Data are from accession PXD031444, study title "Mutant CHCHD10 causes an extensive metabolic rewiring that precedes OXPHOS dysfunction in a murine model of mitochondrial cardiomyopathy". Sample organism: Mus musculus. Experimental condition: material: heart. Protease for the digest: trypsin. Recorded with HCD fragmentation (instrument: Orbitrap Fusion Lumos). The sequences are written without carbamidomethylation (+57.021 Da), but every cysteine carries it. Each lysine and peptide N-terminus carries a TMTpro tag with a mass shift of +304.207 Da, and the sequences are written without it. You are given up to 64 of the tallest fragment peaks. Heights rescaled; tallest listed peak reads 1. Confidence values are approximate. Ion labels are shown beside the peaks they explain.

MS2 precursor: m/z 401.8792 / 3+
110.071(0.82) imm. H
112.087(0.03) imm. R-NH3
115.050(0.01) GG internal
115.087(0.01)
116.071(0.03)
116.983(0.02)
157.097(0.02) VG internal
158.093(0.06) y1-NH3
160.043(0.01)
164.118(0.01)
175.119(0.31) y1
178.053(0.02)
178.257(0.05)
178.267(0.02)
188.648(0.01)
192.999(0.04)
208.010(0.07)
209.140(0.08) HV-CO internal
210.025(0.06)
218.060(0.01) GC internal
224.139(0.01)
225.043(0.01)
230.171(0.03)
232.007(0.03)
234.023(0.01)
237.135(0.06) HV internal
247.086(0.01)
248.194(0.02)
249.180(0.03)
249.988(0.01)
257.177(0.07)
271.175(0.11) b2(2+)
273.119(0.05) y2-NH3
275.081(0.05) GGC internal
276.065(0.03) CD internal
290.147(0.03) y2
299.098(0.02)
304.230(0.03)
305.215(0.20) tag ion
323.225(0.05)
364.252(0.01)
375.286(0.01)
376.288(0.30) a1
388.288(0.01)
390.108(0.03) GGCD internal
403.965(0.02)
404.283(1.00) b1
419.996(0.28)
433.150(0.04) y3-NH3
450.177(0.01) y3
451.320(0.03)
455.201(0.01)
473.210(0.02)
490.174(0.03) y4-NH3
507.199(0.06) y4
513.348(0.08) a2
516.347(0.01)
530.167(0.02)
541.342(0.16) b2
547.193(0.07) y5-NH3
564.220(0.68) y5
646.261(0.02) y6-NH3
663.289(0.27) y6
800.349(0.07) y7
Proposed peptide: VHVGGCDR
How sure: 99%
PTMs: only the fixed ones
Molecular formula: C43[13C]7H83N15[15N]2O15S
Calculated mass: 1202.6151 Da
Error: +0.6 ppm
Bond coverage: 7 of 7
Source protein: Thioredoxin reductase 3 (Txnrd3, Q99MD6)
Position in protein: 137-144
Organism: Mus musculus
Measured neutral mass: 1202.616 Da
Order not shown by the fragments: none